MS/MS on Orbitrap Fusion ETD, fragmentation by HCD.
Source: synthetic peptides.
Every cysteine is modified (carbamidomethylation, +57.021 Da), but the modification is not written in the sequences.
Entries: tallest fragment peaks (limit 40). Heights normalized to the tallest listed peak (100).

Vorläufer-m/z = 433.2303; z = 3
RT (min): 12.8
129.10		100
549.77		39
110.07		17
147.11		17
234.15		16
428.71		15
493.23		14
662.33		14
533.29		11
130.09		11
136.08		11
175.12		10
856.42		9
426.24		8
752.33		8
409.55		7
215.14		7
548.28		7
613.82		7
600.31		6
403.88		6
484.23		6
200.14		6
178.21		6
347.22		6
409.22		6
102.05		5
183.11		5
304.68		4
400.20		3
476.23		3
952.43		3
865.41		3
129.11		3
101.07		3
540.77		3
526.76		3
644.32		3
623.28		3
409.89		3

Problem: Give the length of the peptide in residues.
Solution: The peptide has 12 residues.

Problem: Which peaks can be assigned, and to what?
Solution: y1 +K = 147.11, y2 +S = 234.15, y3 +I = 347.22, y5 +GE = 533.29, y6 +E = 662.33, y7^2 +H = 400.20, y8 +G = 856.42, y8^2 = 428.71, y9^2 +E = 493.23, y10^2 +L = 549.77, y11^2 +K = 613.82, y11^3 = 409.55, b2 +AK = 200.14, b9^2 = 476.23, y1-H2O = 129.10, y1-NH3 = 130.09, y6-H2O = 644.32, y9-H2O^2 = 484.23, y10-H2O^2 = 540.77, b2-NH3 = 183.11, imm(E) = 102.05, imm(H) = 110.07, y11^3 13C = 409.89

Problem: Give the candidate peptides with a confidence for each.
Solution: {"AKLEGHEGEISK": 0.99}